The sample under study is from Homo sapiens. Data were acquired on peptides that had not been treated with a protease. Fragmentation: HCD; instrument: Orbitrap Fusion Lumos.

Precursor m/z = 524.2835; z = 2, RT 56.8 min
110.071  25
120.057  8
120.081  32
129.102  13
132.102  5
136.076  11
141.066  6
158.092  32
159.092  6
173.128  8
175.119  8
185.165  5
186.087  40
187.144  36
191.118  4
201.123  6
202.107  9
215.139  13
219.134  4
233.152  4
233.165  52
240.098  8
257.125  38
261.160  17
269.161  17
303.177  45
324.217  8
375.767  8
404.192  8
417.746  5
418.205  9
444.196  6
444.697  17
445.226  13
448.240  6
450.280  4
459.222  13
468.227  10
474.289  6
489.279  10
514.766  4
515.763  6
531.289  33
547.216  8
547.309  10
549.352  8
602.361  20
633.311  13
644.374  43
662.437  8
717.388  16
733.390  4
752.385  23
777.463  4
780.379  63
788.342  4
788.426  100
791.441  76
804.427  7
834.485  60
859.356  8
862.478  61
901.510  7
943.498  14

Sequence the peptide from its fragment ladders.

In neutral form, the 2+ precursor at m/z 524.2835 has a mass of 1046.552 Da.

Starting from water plus a proton (19.018), the y series reads from the C-terminus:
y1 175.119: +156.101 = R
y2 303.177: +128.058 = Q
y3 418.205: +115.028 = D
y4 531.289: +113.084 = L/I
y5 644.374: +113.085 = L/I
y6 791.441: +147.067 = F
y7 862.478: +71.037 = A
Taking the last y ion from MH+ leaves 185.08 = a gap consistent with A + N, or G + Q

With a proton (1.007) as the starting point, the b ladder from the N-terminus reads:
b2 186.087: +185.080 = a gap consistent with A + N, or G + Q
b3 257.125: +71.038 = A
b4 404.192: +147.067 = F

What the steps support is <gap 185.080>AFLLDQR; they leave the rest open. Read L as L or I.

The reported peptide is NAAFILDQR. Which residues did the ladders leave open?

185.080 = NA (calculated 185.080)
Peptide mass: 1046.551 Da (calculated).

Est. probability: 99%
Identified fragments: 120.08 imm. F; 158.09 a2; 175.12 y1; 186.09 b2; 240.10 b3-17; 257.13 b3; 303.18 y2; 404.19 b4; 418.21 y3; 531.29 y4; 644.37 y5; 791.44 y6; 862.48 y7